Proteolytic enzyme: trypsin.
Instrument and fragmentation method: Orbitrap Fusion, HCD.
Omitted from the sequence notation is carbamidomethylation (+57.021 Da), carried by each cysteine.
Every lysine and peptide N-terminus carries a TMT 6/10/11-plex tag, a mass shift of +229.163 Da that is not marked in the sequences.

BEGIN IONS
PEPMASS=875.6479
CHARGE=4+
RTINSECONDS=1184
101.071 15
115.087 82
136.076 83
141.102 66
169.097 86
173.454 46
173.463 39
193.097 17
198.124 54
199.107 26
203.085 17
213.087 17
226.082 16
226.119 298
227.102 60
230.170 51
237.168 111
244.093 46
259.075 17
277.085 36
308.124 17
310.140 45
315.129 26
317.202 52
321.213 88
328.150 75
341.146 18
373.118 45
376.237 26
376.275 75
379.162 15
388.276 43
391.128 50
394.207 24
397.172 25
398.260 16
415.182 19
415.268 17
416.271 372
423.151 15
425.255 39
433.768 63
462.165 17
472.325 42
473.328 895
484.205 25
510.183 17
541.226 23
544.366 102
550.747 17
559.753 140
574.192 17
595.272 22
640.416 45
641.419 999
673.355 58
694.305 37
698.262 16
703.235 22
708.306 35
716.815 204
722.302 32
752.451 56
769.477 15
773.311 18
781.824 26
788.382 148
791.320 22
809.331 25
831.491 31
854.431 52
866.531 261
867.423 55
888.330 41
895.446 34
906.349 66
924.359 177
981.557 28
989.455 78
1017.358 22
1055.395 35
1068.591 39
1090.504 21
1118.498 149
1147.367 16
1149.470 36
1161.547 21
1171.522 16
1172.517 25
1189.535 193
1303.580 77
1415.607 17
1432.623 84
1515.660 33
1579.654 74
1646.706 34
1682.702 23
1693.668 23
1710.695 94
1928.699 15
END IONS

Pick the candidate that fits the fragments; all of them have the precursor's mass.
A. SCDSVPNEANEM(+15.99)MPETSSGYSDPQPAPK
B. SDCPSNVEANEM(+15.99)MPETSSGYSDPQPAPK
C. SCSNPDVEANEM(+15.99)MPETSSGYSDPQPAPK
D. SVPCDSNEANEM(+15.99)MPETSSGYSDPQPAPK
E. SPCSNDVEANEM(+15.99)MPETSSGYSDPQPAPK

Candidate D. Matching the b and y ions to the spectrum gives 20 for A, 20 for B, 20 for C, 23 for D and 20 for E.

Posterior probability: 0.90
Also possible: SVPCDSNEANEMM(+15.99)PETSSGYSDPQPAPK [0.10]
Annotation (first sequence): Imm-Q at 101.07; Imm-Y at 136.08; PA-CO internal at 141.10; PA internal at 169.10; PQ-CO internal at 198.12; PE-CO internal at 199.11; DP internal at 213.09; NE-H2O internal at 226.08; PQ internal at 226.12; PE internal at 227.10; cleaved tag at 230.17; y2^2 at 237.17; NE internal at 244.09; EM(+15.99)-H2O internal at 259.08; EM(+15.99) internal at 277.09; SGY internal at 308.12; PET-H2O internal at 310.14; NEA internal at 315.13; b1 at 317.20; y4^2 at 321.21; PET internal at 328.15; DPQ internal at 341.15; PCD internal at 373.12; y1 at 376.28; a2 at 388.28; NEM(+15.99) internal at 391.13; PQPA internal at 394.21; b2-H2O at 398.26; PETS internal at 415.18; b2 at 416.27; GYSD internal at 423.15; y6-NH3^2 at 425.26; y6^2 at 433.77; ANEM(+15.99) internal at 462.17; y2 at 473.33; y3 at 544.37; PCDSN internal at 574.19; y4 at 641.42; b4 at 673.36; PCDSNE internal at 703.24; y5-NH3 at 752.45; y5 at 769.48; b5 at 788.38; y6 at 866.53; y15^2 at 895.45; y7 at 981.56; b7 at 989.46; y8 at 1068.59; a8 at 1090.50; b8 at 1118.50; a9 at 1161.55; b9-H2O at 1171.52; b9-NH3 at 1172.52; b9 at 1189.54; b10 at 1303.58; b11-NH3 at 1415.61; b11 at 1432.62; b12-CH4SO at 1515.66; b12 at 1579.65; b13-CH4SO at 1646.71; a13 at 1682.70; b13-NH3 at 1693.67; b13 at 1710.70